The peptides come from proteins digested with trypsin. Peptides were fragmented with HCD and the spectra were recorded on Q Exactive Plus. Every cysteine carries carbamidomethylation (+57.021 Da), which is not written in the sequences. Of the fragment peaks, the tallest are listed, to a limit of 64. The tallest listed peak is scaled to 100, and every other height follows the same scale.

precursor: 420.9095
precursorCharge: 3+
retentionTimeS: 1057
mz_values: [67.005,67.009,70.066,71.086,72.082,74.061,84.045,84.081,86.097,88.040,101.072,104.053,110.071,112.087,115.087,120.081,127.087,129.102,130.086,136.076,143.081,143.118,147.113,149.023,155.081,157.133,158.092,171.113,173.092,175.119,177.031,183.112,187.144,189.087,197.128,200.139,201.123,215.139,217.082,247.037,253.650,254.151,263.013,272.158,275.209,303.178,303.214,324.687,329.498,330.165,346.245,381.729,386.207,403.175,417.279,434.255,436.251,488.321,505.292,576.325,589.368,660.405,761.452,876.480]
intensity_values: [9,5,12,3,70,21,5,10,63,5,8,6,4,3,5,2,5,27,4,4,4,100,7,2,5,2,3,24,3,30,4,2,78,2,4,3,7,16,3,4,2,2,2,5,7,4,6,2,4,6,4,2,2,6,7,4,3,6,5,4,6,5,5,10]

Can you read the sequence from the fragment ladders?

Converting the precursor at m/z 420.9095 (3+) to neutral mass gives 1259.707 Da.

y series read C-terminus first; origin at water plus a proton (19.018):
y1 147.113: +128.095 = K
y2 275.209: +128.096 = K
y3 346.245: +71.036 = A
y4 417.279: +71.034 = A
y5 488.321: +71.042 = A
y6 589.368: +101.047 = T
y7 660.405: +71.037 = A
y8 761.452: +101.047 = T
y9 876.480: +115.028 = D
Between the last y ion and the whole peptide (MH+): 384.23 = residues left unassigned

Start at 1.007 (a proton) and follow the b series from the N-terminus:
b2 171.113: +170.106 = a gap that may be A + V, or G + L/I (this step gives no order)
b3 272.158: +101.045 = T

b 272.158 plus y 876.480 differs from the neutral mass plus two protons by 113.08 = L/I

That gives <170.106>TLDTATAAAKK; these steps do not settle the rest. Any L could be I.

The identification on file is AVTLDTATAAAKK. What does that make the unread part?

170.106: AV, 170.106 by calculation
Total: 1259.709 Da calculated, 1259.707 Da from the precursor.

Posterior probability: 0.99
Explained peaks: y1 (147.113), y1 2+ (74.061), y2 (275.209), y3 (346.245), y4 (417.279), y5 (488.321), y6 (589.368), y7 (660.405), y8 (761.452), y9 (876.480), b2 (171.113), b3 (272.158), y1-H2O (129.102), y1-NH3 (130.086), b3-H2O (254.151), a2 (143.118), internal AA-CO (115.087), internal AA (143.081), internal TA-H2O (155.081), internal TA (173.092), internal VT-H2O (183.112), internal TL-CO (187.144), internal DT-CO (189.087), internal TL-H2O (197.128), internal AK (200.139), internal VT (201.123), internal TL (215.139), internal DT (217.082), internal TLD (330.165), imm V (72.082), imm K-NH3 (84.081), imm L/I (86.097), imm D (88.040)